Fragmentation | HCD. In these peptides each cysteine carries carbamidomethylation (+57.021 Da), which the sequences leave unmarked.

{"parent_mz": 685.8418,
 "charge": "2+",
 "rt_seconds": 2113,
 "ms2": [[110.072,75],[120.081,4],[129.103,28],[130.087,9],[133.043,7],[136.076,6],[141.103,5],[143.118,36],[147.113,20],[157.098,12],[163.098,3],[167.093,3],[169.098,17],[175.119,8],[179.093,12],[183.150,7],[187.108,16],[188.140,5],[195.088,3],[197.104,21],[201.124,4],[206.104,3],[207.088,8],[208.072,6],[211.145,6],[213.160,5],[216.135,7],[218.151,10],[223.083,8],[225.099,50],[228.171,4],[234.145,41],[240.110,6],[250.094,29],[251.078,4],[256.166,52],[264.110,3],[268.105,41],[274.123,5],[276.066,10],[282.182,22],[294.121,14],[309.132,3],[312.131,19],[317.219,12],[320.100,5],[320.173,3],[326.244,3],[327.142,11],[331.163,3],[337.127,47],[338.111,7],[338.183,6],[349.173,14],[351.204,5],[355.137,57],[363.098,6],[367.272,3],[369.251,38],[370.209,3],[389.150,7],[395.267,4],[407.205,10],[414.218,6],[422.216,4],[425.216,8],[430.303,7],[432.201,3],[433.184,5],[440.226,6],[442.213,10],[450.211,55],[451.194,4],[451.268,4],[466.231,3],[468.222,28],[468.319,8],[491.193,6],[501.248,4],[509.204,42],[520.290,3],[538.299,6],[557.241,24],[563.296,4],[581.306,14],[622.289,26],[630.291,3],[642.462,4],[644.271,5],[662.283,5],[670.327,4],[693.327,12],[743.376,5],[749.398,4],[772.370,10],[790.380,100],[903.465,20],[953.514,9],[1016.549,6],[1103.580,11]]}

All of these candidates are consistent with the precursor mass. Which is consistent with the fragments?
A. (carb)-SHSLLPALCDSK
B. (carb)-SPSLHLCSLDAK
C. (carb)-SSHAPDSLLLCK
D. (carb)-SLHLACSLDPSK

Candidate A. In terms of matched b and y ions, the counts are 15 for A, 3 for B, 3 for C and 2 for D.

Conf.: 0.99
What each peak is: y1 (147.113) | y2 (234.145) | y3 (349.173) | y4 (509.204) | y5 (622.289) | y6 (693.327) | y7 (790.380) | y8 (903.465) | y9 (1016.549) | y10 (1103.580) | b2 (268.105) | b3 (355.137) | b4 (468.222) | b5 (581.306) | b7 (749.398) | y1-H2O (129.103) | y1-NH3 (130.087) | y2-H2O (216.135) | y3-H2O (331.163) | y4-H2O (491.193) | y7-H2O (772.370) | b2-H2O (250.094) | b3-H2O (337.127) | b4-H2O (450.211) | b5-H2O (563.296) | a2 (240.110) | a3 (327.142) | a4 (440.226) | internal-PA-CO (141.103) | internal-PA (169.098) | internal-LP-CO (183.150) | internal-HS-CO (197.104) | internal-SL (201.124) | internal-HS-H2O (207.088) | internal-LP (211.145) | internal-HS (225.099) | internal-LC (274.123) | internal-CD (276.066) | internal-LPA (282.182) | internal-HSL-H2O (320.173) | internal-HSL (338.183) | internal-CDS (363.098) | internal-LCD (389.150) | internal-LLPA (395.267) | internal-PALC (442.213) | internal-HSLL (451.268) | internal-PALCD (557.241) | internal-PALCDS (644.271) | imm(H) (110.072) | imm(C(cam)) (133.043)